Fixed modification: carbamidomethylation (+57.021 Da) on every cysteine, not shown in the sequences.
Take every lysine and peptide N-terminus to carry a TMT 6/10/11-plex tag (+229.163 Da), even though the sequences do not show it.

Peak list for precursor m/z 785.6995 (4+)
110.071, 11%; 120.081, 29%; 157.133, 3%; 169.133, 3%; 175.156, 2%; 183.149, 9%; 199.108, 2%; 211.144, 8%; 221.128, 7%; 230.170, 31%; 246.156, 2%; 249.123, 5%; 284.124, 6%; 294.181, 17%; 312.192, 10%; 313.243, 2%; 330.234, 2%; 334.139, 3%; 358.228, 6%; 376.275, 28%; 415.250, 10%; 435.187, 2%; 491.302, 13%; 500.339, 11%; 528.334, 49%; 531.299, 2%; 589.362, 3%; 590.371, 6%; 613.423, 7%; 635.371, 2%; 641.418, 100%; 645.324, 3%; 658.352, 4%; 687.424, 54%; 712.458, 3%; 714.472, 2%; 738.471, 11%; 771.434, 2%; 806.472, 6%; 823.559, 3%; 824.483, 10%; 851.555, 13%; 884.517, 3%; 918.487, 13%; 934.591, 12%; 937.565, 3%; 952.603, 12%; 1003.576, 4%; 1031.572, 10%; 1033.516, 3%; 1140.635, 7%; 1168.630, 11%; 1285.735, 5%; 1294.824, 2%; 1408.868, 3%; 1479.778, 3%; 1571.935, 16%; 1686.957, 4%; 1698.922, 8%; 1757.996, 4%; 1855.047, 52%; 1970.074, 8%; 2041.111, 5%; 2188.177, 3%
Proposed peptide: QGLLPLTFADPADYNKIHPVDK
Confidence in the match: 0.99
Also possible: none
Elemental formula: C137[13C]12H234N31[15N]3O39 | Matched intensity: 89% | Organism: Homo sapiens | Measured neutral mass: 3138.769 Da | Order not shown by the fragments: none
Ions assigned:
mz,ion
376.275,y1
491.302,y2
246.156,y2++
590.371,y3
687.424,y4
824.483,y5
937.565,y6
1294.824,y7
1408.868,y8
1571.935,y9
1686.957,y10
1757.996,y11
1855.047,y12
1970.074,y13
2041.111,y14
2188.177,y15
358.228,b1
415.250,b2
528.334,b3
641.418,b4
738.471,b5
851.555,b6
952.603,b7
1285.735,b10
806.472,y5-H2O
934.591,b7-H2O
330.234,a1
500.339,a3
613.423,a4
823.559,a6
183.149,internal-LP-CO
211.144,internal-LP
221.128,internal-TF-CO
249.123,internal-TF
284.124,internal-ADP
294.181,internal-PLT-H2O
312.192,internal-PLT
334.139,internal-FAD
435.187,internal-TFAD
635.371,internal-YNK
645.324,internal-PLTFAD
918.487,internal-PADYNK
110.071,imm H
120.081,imm F
230.170,whole tag

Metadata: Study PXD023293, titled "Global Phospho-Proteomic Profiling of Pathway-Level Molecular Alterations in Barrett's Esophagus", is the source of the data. Species: Homo sapiens. Sample details: material: esophageal biopsy; multiplexed: Barrett's esophagus, paired adjacent normal and non-Barrett's control biopsies. Cleavage enzyme: trypsin. Mass spectrometer: Q Exactive HF-X. Where isotope peaks gave a fragment's charge, it was converted to its singly charged m/z.